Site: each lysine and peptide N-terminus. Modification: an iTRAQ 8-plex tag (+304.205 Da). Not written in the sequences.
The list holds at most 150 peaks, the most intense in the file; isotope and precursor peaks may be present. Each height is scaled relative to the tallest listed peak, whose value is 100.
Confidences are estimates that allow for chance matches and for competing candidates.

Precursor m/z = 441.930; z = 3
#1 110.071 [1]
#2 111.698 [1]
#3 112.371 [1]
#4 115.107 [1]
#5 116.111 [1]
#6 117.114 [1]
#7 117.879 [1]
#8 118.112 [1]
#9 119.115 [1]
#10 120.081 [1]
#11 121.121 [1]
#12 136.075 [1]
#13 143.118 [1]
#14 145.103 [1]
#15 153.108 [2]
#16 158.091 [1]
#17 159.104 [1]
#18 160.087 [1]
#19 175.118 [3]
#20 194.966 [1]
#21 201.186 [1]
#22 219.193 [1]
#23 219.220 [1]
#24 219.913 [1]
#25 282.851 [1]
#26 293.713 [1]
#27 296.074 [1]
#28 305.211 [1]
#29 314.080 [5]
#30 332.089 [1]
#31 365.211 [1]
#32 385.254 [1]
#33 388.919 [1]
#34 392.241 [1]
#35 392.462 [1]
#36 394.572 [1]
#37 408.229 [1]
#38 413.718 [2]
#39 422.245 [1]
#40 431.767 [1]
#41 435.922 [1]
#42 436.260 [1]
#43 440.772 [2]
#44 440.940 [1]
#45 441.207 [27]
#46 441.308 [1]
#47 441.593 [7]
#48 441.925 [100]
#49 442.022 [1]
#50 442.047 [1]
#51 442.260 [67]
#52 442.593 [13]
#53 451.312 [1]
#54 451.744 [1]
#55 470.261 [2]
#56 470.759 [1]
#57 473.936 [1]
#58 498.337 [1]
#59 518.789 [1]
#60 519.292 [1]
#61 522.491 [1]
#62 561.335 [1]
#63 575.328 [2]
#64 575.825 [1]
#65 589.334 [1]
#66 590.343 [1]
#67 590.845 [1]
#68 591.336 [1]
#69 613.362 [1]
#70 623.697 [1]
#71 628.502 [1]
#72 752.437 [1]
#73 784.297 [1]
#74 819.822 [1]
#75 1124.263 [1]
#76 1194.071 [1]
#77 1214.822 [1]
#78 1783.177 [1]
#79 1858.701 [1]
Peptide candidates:
1. SYRDLPLR | probable
Mods: only the fixed ones; Formula: C52[13C]7H98N17[15N]O16; Intensity explained: 75%; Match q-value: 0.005; Organism: Phaeodactylum tricornutum; Residues the ladder does not order: Y2-R3
Identified fragments: 115.107 [reporter], 116.111 [reporter], 117.114 [reporter], 118.112 [reporter], 119.115 [reporter], 121.121 [reporter], 136.075 [Y immonium], 158.091 [y1-NH3], 175.118 [y1], 305.211 [whole tag], 385.254 [y3], 392.241 [b1], 413.718 [b4++], 435.922 [precursor-H2O+++], 436.260 [precursor-H2O+++ isotope], 441.925 [precursor+++], 442.260 [precursor+++ isotope], 442.593 [precursor+++ 2nd isotope], 470.261 [b5++], 470.759 [b5++ isotope], 498.337 [y4], 518.789 [b6++], 519.292 [b6++ isotope], 575.328 [b7++], 575.825 [b7++ isotope], 613.362 [y5], 752.437 [y6-NH3]

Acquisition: In terms of species, the sample is from Phaeodactylum tricornutum. Conditions of this sample: material: cells. The peptides come from proteins digested with trypsin. Instrument for these spectra: LTQ Orbitrap Velos.